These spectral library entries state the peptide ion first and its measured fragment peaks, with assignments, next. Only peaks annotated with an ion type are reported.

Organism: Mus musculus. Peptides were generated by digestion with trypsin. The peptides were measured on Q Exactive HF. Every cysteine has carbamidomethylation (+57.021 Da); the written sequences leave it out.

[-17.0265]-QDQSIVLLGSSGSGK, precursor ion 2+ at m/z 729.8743
101.071	7 <imm(Q)>
129.102	16 <y1-H2O>
130.086	8 <y1-NH3>
147.112	22 <y1>
204.134	10 <y2>
213.159	5 <IV internal>
227.065	4 <b2>
240.134	4 <LGS-H2O internal>
244.092	5 <DQ internal>
258.144	7 <LGS internal>
291.165	10 <y3>
327.129	5 <a3>
348.187	11 <y4>
355.124	40 <b3>
414.160	11 <a4>
424.145	100 <b4-H2O>
435.219	13 <y5>
442.156	43 <b4>
522.251	12 <y6>
527.245	16 <a5>
537.229	65 <b5-H2O>
555.240	39 <b5>
561.261	8 <y7-H2O>
579.272	95 <y7>
654.308	47 <b6>
674.342	5 <y8-H2O>
692.356	50 <y8>
767.393	9 <b7>
787.426	4 <y9-H2O>
805.440	74 <y9>
886.498	5 <y10-H2O>
904.508	87 <y10>
1017.591	8 <y11>
1104.617	5 <y12>
How sure: very strong, 99%

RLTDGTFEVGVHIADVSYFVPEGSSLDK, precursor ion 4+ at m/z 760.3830
102.055	1 <imm(E)>
110.071	2 <imm(H)>
120.081	79 <imm(F)>
129.102	5 <y1-H2O>
136.076	56 <imm(Y)>
147.113	2 <y1>
199.107	4 <PE-CO internal>
227.102	5 <PE internal>
284.123	2 <PEG internal>
407.702	2 <y8-H2O(2+)>
416.705	56 <y8(2+)>
466.240	4 <y9(2+)>
486.267	10 <b4>
606.308	12 <y6>
656.836	11 <b12(2+)>
713.378	9 <b13(2+)>
735.348	6 <y7>
748.896	10 <b14(2+)>
806.410	30 <b15(2+)>
814.393	2 <y8-H2O>
832.404	100 <y8>
855.943	22 <b16(2+)>
890.453	54 <b17-H2O(2+)>
899.459	26 <b17(2+)>
920.444	5 <b8>
931.468	7 <y9>
971.986	37 <b18-H2O(2+)>
980.989	16 <b18(2+)>
991.516	5 <a9>
1019.512	2 <b9>
1054.523	19 <b19(2+)>
1078.545	2 <y10>
1104.054	2 <b20(2+)>
1104.552	5 <b20(2+) iso1>
1175.596	6 <b11>
1312.661	2 <b12>
How sure: very strong, 99%